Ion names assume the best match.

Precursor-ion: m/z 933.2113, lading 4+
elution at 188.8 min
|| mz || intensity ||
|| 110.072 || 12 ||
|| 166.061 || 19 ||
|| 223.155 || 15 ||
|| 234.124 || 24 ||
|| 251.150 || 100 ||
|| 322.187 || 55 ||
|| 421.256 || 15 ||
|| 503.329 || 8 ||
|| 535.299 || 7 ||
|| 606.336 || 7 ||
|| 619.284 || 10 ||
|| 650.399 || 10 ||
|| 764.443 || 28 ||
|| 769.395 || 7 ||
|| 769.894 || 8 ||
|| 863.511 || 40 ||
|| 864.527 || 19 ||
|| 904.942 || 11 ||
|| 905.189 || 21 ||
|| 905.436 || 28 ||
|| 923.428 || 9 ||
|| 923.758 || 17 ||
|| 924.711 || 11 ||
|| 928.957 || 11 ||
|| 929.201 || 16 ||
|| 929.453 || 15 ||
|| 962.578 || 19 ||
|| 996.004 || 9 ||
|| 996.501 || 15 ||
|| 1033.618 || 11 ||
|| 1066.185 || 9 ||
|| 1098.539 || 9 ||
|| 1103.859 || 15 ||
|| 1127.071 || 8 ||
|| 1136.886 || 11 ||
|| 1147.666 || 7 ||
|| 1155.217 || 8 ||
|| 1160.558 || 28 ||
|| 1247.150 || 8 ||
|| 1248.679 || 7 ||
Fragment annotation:
* 110.072 = imm(H)
* 223.155 = a2
* 251.150 = b2
* 322.187 = b3
* 421.256 = b4
* 503.329 = y4
* 535.299 = b5
* 606.336 = b6
* 619.284 = b11^2+
* 650.399 = y5
* 764.443 = y6
* 769.395 = y13^2+
* 769.894 = y13^2+ isotope
* 863.511 = y7
* 904.942 = y31^4+
* 905.189 = y31^4+ isotope
* 905.436 = y31^4+ 2nd isotope
* 923.428 = b24^3+
* 923.758 = b24^3+ isotope
* 928.957 = parent-NH3^4+
* 929.201 = parent-NH3^4+ isotope
* 929.453 = parent-NH3^4+ 2nd isotope
* 962.578 = y8
* 996.004 = b17^2+
* 996.501 = b17^2+ isotope
* 1033.618 = y9
* 1103.859 = y28^3+
* 1136.886 = y29^3+
* 1147.666 = y10
* 1160.558 = y30^3+
* 1247.150 = y21^2+
Best candidate: LHAVNAEEC[Carbamidomethyl]NVLQGRWLSDEC[Carbamidomethyl]TNAVVNFLSRK
Estimated probability: 90%
Molecular formula: C159H253N49O51S2
Calculated mass: 3728.8151 Da
Error: +0.3 ppm
Cleavages seen: 16 of 31
Species: Homo sapiens
Precursor neutral mass: 3728.816 Da

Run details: The sample was taken from Homo sapiens. Recorded for this sample: method: Q Exactive, LC-MS/MS. The proteins underwent trypsin digestion. MS2 fragmentation method: HCD.